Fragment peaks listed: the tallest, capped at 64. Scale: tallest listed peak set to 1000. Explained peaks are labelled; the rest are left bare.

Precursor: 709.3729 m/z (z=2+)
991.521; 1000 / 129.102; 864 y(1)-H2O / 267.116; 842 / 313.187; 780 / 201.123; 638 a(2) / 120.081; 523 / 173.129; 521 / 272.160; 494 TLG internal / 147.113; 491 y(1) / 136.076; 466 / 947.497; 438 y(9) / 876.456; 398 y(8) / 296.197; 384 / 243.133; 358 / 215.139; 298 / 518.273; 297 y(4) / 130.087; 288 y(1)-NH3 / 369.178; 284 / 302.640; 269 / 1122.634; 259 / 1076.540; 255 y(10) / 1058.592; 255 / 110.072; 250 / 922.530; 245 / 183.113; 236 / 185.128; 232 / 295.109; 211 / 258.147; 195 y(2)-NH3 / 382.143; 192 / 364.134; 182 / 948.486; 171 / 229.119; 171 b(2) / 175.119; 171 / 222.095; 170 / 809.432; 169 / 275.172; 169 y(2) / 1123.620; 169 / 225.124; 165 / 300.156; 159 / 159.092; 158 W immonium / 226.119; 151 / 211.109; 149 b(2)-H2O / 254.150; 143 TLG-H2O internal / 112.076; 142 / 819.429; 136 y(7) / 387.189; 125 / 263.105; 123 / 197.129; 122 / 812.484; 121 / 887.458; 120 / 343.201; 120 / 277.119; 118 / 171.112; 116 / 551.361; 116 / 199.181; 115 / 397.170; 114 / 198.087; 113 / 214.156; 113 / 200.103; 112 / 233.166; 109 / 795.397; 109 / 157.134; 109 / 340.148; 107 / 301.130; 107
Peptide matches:
1. IS[Formyl]IEAGSTLGWQK, 70%
2. [Formyl]-ISIEAGSTLGWQK, 10%
Too few site-determining ions to place the modification firmly.
Source protein: transketolase (LOC100837200, I1H1V5)
Location: 688-700
Observed mass: 1416.731 Da

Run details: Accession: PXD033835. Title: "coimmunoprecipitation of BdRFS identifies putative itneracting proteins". Sample origin: Brachypodium distachyon. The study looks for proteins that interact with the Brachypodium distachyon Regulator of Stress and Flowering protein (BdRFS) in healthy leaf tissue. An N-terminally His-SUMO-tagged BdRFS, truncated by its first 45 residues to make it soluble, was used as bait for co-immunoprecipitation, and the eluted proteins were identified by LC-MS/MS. Recorded for this sample: material: leaf; health: healthy; extract: co-immunoprecipitation eluate, in-gel trypsin digest. Digest: trypsin. For these measurements the instrument was Q Exactive HF and fragmentation was done by HCD.